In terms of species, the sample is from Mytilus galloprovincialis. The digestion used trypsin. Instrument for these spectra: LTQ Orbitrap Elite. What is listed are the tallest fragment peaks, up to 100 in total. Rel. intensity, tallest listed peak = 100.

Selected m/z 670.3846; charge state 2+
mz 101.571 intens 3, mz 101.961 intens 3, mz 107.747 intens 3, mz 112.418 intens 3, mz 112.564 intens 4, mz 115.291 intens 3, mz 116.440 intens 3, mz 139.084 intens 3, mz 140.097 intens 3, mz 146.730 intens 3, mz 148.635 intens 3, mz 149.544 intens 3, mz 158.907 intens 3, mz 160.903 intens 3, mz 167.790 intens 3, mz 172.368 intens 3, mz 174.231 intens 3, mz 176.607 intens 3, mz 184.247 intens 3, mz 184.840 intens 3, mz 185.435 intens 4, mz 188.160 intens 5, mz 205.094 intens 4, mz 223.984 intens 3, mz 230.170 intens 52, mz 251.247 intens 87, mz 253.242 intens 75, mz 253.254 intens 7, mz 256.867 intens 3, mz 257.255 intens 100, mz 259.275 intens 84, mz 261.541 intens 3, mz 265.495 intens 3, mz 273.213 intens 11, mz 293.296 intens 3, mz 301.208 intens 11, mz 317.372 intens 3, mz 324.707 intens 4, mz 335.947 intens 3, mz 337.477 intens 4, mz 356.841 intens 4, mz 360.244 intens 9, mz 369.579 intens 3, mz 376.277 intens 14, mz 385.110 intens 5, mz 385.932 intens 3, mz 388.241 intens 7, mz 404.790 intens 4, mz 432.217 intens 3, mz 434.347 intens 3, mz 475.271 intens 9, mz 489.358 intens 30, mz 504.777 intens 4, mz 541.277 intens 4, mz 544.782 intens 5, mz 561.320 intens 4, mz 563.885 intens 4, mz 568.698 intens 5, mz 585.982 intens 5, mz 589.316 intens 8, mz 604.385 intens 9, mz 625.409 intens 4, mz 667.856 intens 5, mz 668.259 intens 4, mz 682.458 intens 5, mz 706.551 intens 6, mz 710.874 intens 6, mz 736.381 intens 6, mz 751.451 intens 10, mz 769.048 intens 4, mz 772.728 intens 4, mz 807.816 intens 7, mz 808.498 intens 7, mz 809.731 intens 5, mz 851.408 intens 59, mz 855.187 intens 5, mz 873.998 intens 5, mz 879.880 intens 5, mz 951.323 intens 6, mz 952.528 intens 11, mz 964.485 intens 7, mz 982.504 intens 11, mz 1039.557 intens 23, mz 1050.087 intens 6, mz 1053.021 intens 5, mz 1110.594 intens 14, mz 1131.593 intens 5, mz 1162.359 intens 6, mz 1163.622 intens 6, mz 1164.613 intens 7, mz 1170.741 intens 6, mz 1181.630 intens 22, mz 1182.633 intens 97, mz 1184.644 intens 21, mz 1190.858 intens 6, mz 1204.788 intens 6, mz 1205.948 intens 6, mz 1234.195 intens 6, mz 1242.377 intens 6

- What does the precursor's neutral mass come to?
  1338.755 Da, from (m/z − 1.00728) × 2.

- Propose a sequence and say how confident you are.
  [TMT6plex]-ASSNFDLK[TMT6plex] [very strong]

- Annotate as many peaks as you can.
  230.170 is tag ion, 273.213 is a1, 301.208 is b1, 360.244 is a2, 376.277 is y1, 388.241 is b2, 475.271 is b3, 489.358 is y2, 561.320 is a4, 589.316 is b4, 604.385 is y3, 736.381 is b5, 751.451 is y4, 851.408 is b6, 952.528 is y6, 964.485 is b7, 1039.557 is y7

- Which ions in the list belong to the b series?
  b1, b2, b3, b4, b5, b6 and b7.

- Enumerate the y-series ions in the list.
  y1, y2, y3, y4, y6 and y7.